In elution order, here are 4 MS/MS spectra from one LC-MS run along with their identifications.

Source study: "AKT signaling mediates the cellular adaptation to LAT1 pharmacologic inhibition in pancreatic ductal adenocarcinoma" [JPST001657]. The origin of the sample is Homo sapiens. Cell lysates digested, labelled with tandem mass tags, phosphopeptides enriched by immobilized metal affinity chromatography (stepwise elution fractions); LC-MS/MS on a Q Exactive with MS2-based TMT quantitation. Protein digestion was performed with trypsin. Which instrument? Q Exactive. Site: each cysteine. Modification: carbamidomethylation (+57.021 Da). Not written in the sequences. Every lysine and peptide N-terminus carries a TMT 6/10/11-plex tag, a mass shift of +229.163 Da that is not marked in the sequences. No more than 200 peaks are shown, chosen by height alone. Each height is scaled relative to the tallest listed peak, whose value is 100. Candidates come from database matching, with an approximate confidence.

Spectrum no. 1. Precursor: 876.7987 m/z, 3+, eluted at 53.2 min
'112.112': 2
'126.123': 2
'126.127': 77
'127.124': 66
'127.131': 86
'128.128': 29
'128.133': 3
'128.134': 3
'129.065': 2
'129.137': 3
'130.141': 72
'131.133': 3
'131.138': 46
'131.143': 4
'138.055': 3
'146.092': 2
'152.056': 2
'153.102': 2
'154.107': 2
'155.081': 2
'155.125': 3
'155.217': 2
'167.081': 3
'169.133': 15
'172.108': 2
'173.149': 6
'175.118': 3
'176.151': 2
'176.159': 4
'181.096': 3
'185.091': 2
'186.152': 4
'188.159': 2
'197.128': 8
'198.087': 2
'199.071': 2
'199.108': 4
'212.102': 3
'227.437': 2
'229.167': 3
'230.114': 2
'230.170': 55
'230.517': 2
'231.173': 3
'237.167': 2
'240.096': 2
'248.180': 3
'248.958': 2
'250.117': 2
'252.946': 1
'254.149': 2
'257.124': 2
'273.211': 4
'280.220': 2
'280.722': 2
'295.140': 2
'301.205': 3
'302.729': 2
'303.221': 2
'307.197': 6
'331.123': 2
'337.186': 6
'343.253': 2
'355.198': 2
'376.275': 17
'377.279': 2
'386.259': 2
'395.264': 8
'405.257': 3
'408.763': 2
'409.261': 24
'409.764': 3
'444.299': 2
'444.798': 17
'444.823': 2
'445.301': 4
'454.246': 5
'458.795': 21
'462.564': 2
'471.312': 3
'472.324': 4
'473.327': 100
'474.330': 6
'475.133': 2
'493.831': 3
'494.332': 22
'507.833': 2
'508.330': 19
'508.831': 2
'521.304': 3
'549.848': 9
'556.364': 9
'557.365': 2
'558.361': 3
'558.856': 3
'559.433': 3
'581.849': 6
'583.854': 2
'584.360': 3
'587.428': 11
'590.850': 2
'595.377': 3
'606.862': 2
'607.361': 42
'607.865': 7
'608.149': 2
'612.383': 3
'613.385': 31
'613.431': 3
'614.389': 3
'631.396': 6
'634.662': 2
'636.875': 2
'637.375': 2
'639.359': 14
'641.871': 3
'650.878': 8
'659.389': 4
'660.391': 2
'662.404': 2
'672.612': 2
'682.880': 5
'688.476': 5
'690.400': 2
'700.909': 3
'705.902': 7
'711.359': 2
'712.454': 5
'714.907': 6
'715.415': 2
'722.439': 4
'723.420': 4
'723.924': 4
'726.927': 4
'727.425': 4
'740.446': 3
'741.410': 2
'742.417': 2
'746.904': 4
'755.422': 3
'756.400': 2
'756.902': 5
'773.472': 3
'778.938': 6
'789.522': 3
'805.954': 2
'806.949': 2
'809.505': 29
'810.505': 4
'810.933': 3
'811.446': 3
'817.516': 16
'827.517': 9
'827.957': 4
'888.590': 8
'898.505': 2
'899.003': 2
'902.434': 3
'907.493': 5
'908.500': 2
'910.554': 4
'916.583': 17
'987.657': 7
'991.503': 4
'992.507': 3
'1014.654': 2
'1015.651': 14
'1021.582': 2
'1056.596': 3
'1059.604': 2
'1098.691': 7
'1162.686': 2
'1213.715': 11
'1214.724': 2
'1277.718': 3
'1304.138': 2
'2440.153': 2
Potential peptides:
1. KTEVVM(ox)N(deam)SQQTPVGT(ph)PK | 0.90
Modified residues: oxidation on M6, deamidation on N7 and phosphorylation on T15 | Error: -4.1 ppm | Bonds covered: 14 of 16 | Species: Homo sapiens
Peaks accounted for: [(473.327, "y2"), (127.131, "tag reporter"), (126.127, "tag reporter"), (130.141, "tag reporter"), (127.124, "tag reporter"), (230.170, "whole tag"), (131.138, "tag reporter"), (613.385, "y4-H3PO4"), (128.128, "tag reporter"), (809.505, "y6-H3PO4"), (409.261, "b3++"), (458.795, "b4++"), (508.330, "b5++"), (916.583, "b4"), (376.275, "y1"), (817.516, "b3"), (169.133, "internal PV-CO"), (639.359, "b7++"), (1015.651, "b5"), (1213.715, "b7-CH4SO"), (587.428, "b1"), (556.364, "y3-H3PO4"), (197.128, "internal PV"), (888.590, "a4"), (987.657, "a5"), (1098.691, "b6-CH4SO"), (307.197, "y4-H3PO4++"), (474.330, "y2 iso1"), (581.849, "b6++"), (712.454, "y5-H3PO4"), (454.246, "y6++"), (682.880, "b8++"), (688.476, "b2"), (910.554, "y7-H3PO4"), (810.505, "y6-H3PO4 iso1"), (991.503, "y7-NH3"), (746.904, "b9++"), (199.108, "internal TP"), (131.143, "tag reporter"), (810.933, "b10++"), (409.764, "b3++ iso1"), (128.133, "tag reporter"), (992.507, "y7-NH3 iso1"), (405.257, "y6-H3PO4++"), (1277.718, "b7"), (614.389, "y4-H3PO4 iso1"), (131.133, "tag reporter"), (129.137, "tag reporter"), (212.102, "internal QT-H2O"), (789.522, "a3"), (181.096, "internal TP-H2O"), (559.433, "a1"), (231.173, "whole tag iso1"), (128.134, "tag reporter"), (508.831, "b5++ iso1"), (1162.686, "b6"), (126.123, "tag reporter"), (711.359, "y4"), (1214.724, "b7-CH4SO iso1"), (377.279, "y1 iso1"), (331.123, "internal N(deam)SQ"), (230.114, "internal QT"), (237.167, "y2++"), (257.124, "internal QQ"), (355.198, "internal TPVG"), (254.149, "internal PVG"), (557.365, "y3-H3PO4 iso1")]

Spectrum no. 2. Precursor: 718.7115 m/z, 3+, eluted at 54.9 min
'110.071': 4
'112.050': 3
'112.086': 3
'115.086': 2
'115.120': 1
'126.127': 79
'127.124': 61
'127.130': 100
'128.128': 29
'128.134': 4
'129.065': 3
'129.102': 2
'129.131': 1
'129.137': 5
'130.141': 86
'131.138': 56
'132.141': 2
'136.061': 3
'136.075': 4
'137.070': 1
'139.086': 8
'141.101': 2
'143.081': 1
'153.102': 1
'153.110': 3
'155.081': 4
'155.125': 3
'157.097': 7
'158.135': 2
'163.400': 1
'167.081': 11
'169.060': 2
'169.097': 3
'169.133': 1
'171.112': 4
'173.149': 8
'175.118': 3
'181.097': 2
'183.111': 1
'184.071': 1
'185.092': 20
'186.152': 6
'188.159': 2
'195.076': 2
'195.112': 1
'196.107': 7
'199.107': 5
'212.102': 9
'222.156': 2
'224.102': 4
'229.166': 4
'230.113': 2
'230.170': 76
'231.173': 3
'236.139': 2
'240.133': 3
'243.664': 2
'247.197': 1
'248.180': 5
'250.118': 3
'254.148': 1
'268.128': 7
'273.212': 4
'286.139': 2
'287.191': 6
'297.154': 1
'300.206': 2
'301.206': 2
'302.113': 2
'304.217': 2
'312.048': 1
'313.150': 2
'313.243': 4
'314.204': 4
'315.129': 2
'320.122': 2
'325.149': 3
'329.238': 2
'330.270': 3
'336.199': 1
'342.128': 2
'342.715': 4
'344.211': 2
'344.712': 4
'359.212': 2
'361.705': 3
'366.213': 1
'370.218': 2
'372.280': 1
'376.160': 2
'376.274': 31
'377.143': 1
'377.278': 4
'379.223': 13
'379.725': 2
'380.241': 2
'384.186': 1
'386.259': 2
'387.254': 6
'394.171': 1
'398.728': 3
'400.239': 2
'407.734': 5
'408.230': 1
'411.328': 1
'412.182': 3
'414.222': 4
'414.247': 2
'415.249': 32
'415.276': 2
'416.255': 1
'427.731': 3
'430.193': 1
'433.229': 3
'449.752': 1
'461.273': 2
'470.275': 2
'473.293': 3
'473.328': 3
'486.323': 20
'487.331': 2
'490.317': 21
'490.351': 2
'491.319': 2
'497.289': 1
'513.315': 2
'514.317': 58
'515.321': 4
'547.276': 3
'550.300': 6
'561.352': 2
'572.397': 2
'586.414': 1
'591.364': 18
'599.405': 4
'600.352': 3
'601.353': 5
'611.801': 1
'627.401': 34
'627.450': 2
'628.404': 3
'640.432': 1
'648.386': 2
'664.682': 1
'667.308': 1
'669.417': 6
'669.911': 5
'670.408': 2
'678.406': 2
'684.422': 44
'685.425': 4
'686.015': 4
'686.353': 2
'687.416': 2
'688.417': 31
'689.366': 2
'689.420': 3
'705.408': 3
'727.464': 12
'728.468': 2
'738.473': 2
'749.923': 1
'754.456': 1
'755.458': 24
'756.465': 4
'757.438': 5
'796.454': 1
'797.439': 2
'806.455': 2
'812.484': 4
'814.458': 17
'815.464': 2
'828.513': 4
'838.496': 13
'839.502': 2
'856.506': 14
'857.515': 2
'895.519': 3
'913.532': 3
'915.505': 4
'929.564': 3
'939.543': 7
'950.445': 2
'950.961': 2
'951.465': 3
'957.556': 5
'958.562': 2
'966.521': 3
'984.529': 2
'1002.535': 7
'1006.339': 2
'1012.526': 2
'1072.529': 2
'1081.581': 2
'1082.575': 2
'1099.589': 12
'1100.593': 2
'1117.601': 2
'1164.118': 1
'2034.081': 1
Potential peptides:
1. GQVIGATTPSTGS(ph)PTNK | 0.99
Modified residues: phosphorylation on S13 | Error: -0.4 ppm | Bonds covered: 12 of 16 | Species: Homo sapiens | Termini: one end was not made by the enzyme
Peaks accounted for: [(127.130, "tag reporter"), (130.141, "tag reporter"), (126.127, "tag reporter"), (230.170, "whole tag"), (127.124, "tag reporter"), (514.317, "b3"), (131.138, "tag reporter"), (684.422, "b5"), (627.401, "b4"), (415.249, "b2"), (376.274, "y1"), (688.417, "y4"), (128.128, "tag reporter"), (755.458, "b6"), (490.317, "y2"), (185.092, "internal PS"), (486.323, "a3"), (591.364, "y3"), (814.458, "y6-H3PO4"), (856.506, "b7"), (379.223, "y5-H3PO4++"), (838.496, "b7-H2O"), (727.464, "a6"), (1099.589, "y9-H3PO4"), (167.081, "internal PS-H2O"), (212.102, "internal GAT-H2O"), (939.543, "b8-H2O"), (1002.535, "y8-H3PO4"), (268.128, "internal TPS-H2O"), (157.097, "internal PS-CO"), (387.254, "a2"), (550.300, "y9-H3PO4++"), (287.191, "b1"), (957.556, "b8"), (407.734, "y6-H3PO4++"), (129.137, "tag reporter"), (757.438, "y5-H3PO4"), (199.107, "internal TP"), (599.405, "a4"), (515.321, "b3 iso1"), (828.513, "a7"), (756.465, "b6 iso1"), (377.278, "y1 iso1"), (685.425, "b5 iso1"), (171.112, "internal IG"), (915.505, "y7-H3PO4"), (344.712, "y4++"), (128.134, "tag reporter"), (473.293, "y2-NH3"), (929.564, "a8"), (231.173, "whole tag iso1"), (689.420, "y4 iso1"), (628.404, "b4 iso1"), (129.065, "internal GA"), (728.468, "a6 iso1"), (181.097, "internal TP-H2O"), (815.464, "y6-H3PO4 iso1"), (1100.593, "y9-H3PO4 iso1"), (286.139, "internal TPS"), (839.502, "b7-H2O iso1"), (670.408, "y4-H2O"), (857.515, "b7 iso1"), (487.331, "a3 iso1"), (958.562, "b8 iso1"), (230.113, "internal GAT"), (313.150, "internal PTN"), (132.141, "tag reporter iso1"), (491.319, "y2 iso1"), (379.725, "y5-H3PO4++ iso1"), (129.131, "tag reporter"), (416.255, "b2 iso1"), (336.199, "y4-NH3++"), (497.289, "b3-NH3")]

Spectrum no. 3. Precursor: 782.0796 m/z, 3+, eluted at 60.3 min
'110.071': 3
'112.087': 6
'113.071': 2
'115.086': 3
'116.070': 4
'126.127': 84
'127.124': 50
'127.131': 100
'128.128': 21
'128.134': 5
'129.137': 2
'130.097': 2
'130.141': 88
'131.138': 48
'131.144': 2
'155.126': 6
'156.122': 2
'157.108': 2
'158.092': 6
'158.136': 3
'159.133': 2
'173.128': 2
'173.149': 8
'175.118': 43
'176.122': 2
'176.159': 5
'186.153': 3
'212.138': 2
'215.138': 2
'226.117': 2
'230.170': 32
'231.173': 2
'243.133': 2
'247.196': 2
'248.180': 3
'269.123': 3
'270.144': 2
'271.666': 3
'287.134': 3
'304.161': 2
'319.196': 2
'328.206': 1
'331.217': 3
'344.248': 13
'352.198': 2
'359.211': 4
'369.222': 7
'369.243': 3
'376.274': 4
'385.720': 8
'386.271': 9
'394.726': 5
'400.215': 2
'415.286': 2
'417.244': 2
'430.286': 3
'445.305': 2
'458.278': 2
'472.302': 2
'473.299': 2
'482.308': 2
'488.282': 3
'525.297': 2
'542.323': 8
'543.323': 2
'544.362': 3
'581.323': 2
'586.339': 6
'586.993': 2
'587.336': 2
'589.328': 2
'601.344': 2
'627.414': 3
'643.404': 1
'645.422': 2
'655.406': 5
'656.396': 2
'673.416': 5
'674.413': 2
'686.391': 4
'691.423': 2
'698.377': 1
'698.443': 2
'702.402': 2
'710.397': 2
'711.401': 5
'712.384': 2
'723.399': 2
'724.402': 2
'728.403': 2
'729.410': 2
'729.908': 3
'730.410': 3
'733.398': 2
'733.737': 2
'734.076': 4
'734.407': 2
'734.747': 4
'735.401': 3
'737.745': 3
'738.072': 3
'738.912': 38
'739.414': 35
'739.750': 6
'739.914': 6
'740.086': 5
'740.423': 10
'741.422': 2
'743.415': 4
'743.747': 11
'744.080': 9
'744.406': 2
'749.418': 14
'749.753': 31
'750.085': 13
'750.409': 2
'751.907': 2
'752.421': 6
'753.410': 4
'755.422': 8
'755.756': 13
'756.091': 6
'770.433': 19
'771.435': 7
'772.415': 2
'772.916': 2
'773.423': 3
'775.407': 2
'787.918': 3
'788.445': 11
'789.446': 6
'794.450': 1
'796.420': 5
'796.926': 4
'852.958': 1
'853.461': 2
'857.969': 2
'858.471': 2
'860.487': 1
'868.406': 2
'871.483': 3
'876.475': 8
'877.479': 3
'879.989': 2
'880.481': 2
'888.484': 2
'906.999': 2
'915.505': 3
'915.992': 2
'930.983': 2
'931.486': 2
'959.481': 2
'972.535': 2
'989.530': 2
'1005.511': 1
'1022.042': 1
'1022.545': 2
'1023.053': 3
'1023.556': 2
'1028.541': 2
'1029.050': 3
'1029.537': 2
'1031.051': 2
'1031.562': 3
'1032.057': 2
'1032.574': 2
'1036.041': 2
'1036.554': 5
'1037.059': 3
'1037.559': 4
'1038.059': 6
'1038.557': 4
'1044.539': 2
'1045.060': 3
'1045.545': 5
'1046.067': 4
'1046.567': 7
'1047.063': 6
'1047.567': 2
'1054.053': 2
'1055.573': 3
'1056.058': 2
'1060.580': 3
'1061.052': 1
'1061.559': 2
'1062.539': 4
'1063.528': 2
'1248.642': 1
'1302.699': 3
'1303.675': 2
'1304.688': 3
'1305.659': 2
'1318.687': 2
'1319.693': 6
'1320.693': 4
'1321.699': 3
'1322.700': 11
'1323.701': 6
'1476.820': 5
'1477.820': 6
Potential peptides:
1. RSS(ph)LN(deam)GKGESSLTALER | 0.90
Modified residues: phosphorylation on S3 and deamidation on N5 | Error: -1.3 ppm | Bonds covered: 13 of 16 | Species: Homo sapiens
Peaks accounted for: [(127.131, "tag reporter"), (130.141, "tag reporter"), (126.127, "tag reporter"), (127.124, "tag reporter"), (131.138, "tag reporter"), (175.118, "y1"), (738.912, "y12++"), (739.414, "y12++ iso1"), (230.170, "whole tag"), (749.753, "precursor-H3PO4+++ iso1"), (128.128, "tag reporter"), (770.433, "b5-H3PO4"), (749.418, "precursor-H3PO4+++"), (750.085, "precursor-H3PO4+++ iso2"), (386.271, "b1"), (542.323, "b3-H3PO4"), (876.475, "y8"), (385.720, "b5-H3PO4++"), (771.435, "b5-H3PO4 iso1"), (1477.820, "y12 iso1"), (739.914, "y12++ iso2"), (112.087, "immonium R-NH3"), (158.092, "y1-NH3"), (796.420, "y13++"), (1476.820, "y12"), (655.406, "b4-H3PO4"), (128.134, "tag reporter"), (1062.539, "y10"), (796.926, "y13++ iso1"), (488.282, "y4"), (287.134, "y2-NH3"), (271.666, "b3-H3PO4++"), (730.410, "y12-H2O++ iso1"), (787.918, "y13-NH3++"), (877.479, "y8 iso1"), (729.908, "y12-H2O++"), (915.505, "b14-H3PO4++"), (587.336, "internal N(deam)GKG"), (858.471, "y8-H2O"), (868.406, "b5"), (417.244, "y3"), (729.410, "b10-H3PO4++"), (879.989, "b13-H3PO4++"), (304.161, "y2"), (589.328, "y5"), (176.122, "y1 iso1"), (129.137, "tag reporter"), (400.215, "y3-NH3"), (231.173, "whole tag iso1"), (772.415, "y7-NH3"), (543.323, "b3-H3PO4 iso1"), (157.108, "y1-H2O"), (601.344, "internal GKGE"), (445.305, "a2"), (131.144, "tag reporter"), (473.299, "b2"), (710.397, "y11++"), (328.206, "b4-H3PO4++"), (1005.511, "y9")]

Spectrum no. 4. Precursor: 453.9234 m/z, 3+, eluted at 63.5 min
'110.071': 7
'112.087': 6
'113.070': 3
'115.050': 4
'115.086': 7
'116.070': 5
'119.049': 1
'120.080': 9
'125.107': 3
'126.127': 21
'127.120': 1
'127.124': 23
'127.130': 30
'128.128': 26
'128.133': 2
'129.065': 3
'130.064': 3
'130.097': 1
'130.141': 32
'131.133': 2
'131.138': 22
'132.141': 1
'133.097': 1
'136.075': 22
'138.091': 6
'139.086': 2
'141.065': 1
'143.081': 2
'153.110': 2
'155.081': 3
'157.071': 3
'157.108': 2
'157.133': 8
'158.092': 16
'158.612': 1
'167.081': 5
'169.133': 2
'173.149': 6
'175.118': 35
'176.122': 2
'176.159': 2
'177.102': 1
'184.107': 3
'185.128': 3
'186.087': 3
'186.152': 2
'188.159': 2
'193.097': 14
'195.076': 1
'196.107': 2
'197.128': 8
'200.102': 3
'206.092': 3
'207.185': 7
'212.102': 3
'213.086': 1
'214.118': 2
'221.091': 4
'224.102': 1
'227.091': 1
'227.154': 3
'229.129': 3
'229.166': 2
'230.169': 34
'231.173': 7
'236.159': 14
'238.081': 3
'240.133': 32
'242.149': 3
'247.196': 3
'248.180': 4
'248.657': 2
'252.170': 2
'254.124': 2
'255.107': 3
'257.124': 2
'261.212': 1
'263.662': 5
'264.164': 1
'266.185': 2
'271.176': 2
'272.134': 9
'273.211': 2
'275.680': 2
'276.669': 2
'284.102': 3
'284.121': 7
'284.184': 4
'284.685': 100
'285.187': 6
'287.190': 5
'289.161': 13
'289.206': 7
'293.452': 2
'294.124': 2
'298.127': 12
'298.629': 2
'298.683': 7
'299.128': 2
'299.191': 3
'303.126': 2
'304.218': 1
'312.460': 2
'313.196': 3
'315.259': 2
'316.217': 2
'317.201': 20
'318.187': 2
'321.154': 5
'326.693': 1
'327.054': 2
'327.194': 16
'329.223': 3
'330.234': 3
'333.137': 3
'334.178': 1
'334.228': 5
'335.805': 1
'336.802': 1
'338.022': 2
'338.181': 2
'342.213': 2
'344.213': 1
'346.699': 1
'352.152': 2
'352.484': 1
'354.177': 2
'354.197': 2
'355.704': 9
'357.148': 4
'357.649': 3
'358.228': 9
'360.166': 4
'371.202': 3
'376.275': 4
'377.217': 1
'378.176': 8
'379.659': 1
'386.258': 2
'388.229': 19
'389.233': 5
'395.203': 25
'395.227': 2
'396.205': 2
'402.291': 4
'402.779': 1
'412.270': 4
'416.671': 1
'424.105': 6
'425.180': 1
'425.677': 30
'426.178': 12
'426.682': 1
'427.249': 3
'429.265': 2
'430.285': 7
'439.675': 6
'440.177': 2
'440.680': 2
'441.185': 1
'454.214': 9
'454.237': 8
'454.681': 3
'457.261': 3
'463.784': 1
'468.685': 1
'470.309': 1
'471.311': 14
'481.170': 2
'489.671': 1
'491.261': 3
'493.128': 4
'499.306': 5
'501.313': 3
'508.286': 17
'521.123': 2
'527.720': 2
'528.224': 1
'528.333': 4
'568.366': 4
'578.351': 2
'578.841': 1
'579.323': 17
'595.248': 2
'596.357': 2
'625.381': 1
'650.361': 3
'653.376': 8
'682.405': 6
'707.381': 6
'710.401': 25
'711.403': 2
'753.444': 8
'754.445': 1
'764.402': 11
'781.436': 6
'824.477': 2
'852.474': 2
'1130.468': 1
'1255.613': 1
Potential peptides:
1. SLS(-h2o)PGGAALGYR | 0.90
Modified residues: dehydration on S3 | Error: -1.9 ppm | Bonds covered: 11 of 11 | Species: Homo sapiens
Peaks accounted for: [(175.118, "y1"), (230.169, "whole tag"), (130.141, "tag reporter"), (127.130, "tag reporter"), (128.128, "tag reporter"), (395.203, "y3"), (710.401, "b6"), (127.124, "tag reporter"), (131.138, "tag reporter"), (136.075, "immonium Y"), (126.127, "tag reporter"), (317.201, "b1"), (508.286, "y4"), (579.323, "y5"), (158.092, "y1-NH3"), (471.311, "a3"), (764.402, "y8"), (753.444, "a7"), (378.176, "y3-NH3"), (653.376, "b5"), (289.206, "a1"), (231.173, "whole tag iso1"), (430.285, "b2"), (112.087, "immonium R-NH3"), (682.405, "a6"), (781.436, "b7"), (707.381, "y7"), (499.306, "b3"), (321.154, "y2-NH3"), (412.270, "b2-H2O"), (568.366, "a4"), (402.291, "a2"), (491.261, "y4-NH3"), (200.102, "internal GAA"), (212.102, "internal PGG"), (650.361, "y6"), (206.092, "internal S(-h2o)PG-H2O"), (186.087, "internal GGA"), (242.149, "internal ALG"), (176.122, "y1 iso1"), (257.124, "internal GGAA"), (354.197, "y7++"), (157.108, "y1-H2O"), (596.357, "b4"), (354.177, "internal PGGAA"), (824.477, "a8"), (578.351, "b4-H2O"), (128.133, "tag reporter"), (396.205, "y3 iso1"), (338.181, "y2"), (131.133, "tag reporter"), (711.403, "b6 iso1"), (852.474, "b8"), (132.141, "tag reporter iso1"), (224.102, "internal S(-h2o)PG"), (625.381, "a5"), (754.445, "a7 iso1"), (127.120, "tag reporter"), (334.178, "internal LGY")]